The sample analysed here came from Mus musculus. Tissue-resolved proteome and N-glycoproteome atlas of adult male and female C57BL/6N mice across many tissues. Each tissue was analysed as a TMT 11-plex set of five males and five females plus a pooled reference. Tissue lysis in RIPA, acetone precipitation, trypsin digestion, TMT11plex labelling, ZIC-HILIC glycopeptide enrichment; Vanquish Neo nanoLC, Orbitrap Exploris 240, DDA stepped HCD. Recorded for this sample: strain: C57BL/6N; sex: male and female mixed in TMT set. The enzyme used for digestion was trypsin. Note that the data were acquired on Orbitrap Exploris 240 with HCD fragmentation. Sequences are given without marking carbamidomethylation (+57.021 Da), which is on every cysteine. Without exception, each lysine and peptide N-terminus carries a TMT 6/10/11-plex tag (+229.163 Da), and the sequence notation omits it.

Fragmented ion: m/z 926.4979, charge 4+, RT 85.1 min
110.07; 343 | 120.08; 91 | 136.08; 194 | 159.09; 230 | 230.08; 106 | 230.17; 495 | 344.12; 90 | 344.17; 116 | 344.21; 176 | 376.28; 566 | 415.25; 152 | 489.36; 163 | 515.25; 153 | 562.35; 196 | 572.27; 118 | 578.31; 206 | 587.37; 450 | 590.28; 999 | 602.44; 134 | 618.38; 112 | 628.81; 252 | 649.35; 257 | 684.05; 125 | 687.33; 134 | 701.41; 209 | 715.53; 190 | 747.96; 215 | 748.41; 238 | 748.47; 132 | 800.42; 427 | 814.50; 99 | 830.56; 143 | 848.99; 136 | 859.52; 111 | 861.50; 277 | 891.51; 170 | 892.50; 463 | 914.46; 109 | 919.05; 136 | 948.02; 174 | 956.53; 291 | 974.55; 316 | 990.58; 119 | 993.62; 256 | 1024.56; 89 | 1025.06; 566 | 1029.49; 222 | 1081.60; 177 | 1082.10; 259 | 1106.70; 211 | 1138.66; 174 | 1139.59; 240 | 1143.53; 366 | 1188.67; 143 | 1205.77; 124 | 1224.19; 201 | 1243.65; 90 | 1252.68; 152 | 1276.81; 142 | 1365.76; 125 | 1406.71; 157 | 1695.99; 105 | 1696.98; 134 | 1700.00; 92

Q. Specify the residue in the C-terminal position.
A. Lysine [K].

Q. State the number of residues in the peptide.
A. Length: 26 residues.

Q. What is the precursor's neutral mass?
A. That works out to 3701.962 Da: (m/z − 1.00728) × 4.

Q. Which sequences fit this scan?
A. NMDPLNDNIATLLHQSSDKFVSELWK
Est. probability: 0.99
Lower-ranked matches: none in contention

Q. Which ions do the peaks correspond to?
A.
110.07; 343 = immonium H | 120.08; 91 = immonium F | 136.08; 194 = unknown | 159.09; 230 = immonium W | 230.08; 106 = internal ND | 230.17; 495 = cleaved tag | 344.12; 90 = internal NDN | 344.17; 116 = unknown | 344.21; 176 = b1 | 376.28; 566 = y1 | 415.25; 152 = unknown | 489.36; 163 = unknown | 515.25; 153 = unknown | 562.35; 196 = y2 | 572.27; 118 = b3-H2O | 578.31; 206 = unknown | 587.37; 450 = unknown | 590.28; 999 = b3 | 602.44; 134 = unknown | 618.38; 112 = unknown | 628.81; 252 = unknown | 649.35; 257 = unknown | 684.05; 125 = unknown | 687.33; 134 = b4 | 701.41; 209 = unknown | 715.53; 190 = unknown | 747.96; 215 = y8²⁺ | 748.41; 238 = unknown | 748.47; 132 = unknown | 800.42; 427 = b5 | 814.50; 99 = unknown | 830.56; 143 = unknown | 848.99; 136 = y10²⁺ | 859.52; 111 = unknown | 861.50; 277 = unknown | 891.51; 170 = y5 | 892.50; 463 = y11²⁺ | 914.46; 109 = b6 | 919.05; 136 = unknown | 948.02; 174 = y12-NH3²⁺ | 956.53; 291 = y12²⁺ | 974.55; 316 = unknown | 990.58; 119 = y6 | 993.62; 256 = unknown | 1024.56; 89 = unknown | 1025.06; 566 = y13²⁺ | 1029.49; 222 = b7 | 1081.60; 177 = y14²⁺ | 1082.10; 259 = y14²⁺ 13C | 1106.70; 211 = unknown | 1138.66; 174 = unknown | 1139.59; 240 = unknown | 1143.53; 366 = b8 | 1188.67; 143 = y16²⁺ | 1205.77; 124 = unknown | 1224.19; 201 = y17²⁺ | 1243.65; 90 = unknown | 1252.68; 152 = unknown | 1276.81; 142 = unknown | 1365.76; 125 = unknown | 1406.71; 157 = unknown | 1695.99; 105 = unknown | 1696.98; 134 = y10 | 1700.00; 92 = unknown

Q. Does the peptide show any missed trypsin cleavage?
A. After K19; 1 in total.

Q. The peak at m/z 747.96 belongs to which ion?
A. The signal at m/z 747.96 corresponds to y8²⁺, namely the last 8 residues (KFVSELWK), charge 2+.

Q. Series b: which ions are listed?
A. b1, b3, b4, b5, b6, b7 and b8.

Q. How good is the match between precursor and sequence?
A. The theoretical value, m/z 926.4997, yields a relative error of -1.9 ppm.